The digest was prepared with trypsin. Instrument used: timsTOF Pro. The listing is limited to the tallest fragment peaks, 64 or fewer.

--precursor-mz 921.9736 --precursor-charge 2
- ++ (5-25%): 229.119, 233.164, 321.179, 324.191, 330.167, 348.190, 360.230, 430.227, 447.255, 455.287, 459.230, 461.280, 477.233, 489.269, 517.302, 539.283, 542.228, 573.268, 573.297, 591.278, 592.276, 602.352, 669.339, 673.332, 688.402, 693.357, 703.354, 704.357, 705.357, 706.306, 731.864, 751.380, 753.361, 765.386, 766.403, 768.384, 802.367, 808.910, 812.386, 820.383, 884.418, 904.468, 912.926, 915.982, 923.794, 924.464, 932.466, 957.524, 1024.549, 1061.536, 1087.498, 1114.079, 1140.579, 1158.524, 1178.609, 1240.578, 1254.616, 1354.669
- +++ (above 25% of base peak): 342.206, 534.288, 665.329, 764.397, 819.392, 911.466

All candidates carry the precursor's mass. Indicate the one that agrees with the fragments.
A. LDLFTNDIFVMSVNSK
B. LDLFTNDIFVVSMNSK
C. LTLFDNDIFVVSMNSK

A.

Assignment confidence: 99%
Assignments:
y3 +NSK 348.190
y4 +V 447.255
y5 +S 534.288
y6 +M 665.329
y7 +V 764.397
y8 +F 911.466
y9 +I 1024.549
y12 +TND 1354.669
y13++ +F 751.380
b2 +LD 229.119
b3 +L 342.206
b4 +F 489.269
b6 +TN 704.357
b7 +D 819.392
b8 +I 932.466
b10 +FV 1178.609
y4-NH3 430.227
b3-H2O 324.191
b7-NH3 802.367
b9-H2O 1061.536
a4 461.280
int(IFV) 360.230
int(DLFT) 477.233